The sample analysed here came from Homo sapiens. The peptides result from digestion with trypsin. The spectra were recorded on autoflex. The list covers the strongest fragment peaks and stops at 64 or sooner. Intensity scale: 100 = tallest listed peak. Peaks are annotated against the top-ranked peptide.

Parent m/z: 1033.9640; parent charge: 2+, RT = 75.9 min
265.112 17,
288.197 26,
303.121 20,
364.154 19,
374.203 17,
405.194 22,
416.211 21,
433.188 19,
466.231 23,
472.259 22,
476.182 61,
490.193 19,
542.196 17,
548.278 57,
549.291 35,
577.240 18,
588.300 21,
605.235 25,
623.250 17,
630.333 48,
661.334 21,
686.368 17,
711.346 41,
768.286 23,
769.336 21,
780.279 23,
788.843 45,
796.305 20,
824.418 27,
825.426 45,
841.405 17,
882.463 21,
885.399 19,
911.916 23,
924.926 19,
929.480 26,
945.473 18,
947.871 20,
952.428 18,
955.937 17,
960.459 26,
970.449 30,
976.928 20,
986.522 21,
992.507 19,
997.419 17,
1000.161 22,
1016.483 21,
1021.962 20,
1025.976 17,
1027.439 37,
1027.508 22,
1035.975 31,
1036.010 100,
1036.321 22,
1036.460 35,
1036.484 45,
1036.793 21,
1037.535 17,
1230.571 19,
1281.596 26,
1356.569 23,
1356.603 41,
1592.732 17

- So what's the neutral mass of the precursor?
  Result 2065.913 Da; calc: (m/z − 1.00728) × 2.

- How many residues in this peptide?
  A total of 16 residues.

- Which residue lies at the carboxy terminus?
  Arginine [R].

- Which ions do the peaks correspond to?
  288.197 y2+, 548.278 y4+, 711.346 y5+, 824.418 y6+, 1037.535 y8+, 1281.596 y10+, 924.926 y14++, 476.182 b4+, 623.250 b5+, 1356.569 b11+, 605.235 b5-H2O+, 768.286 b6-H2O+

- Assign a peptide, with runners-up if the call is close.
  #1 SMQEFYEDNVLYMEIR (0.99)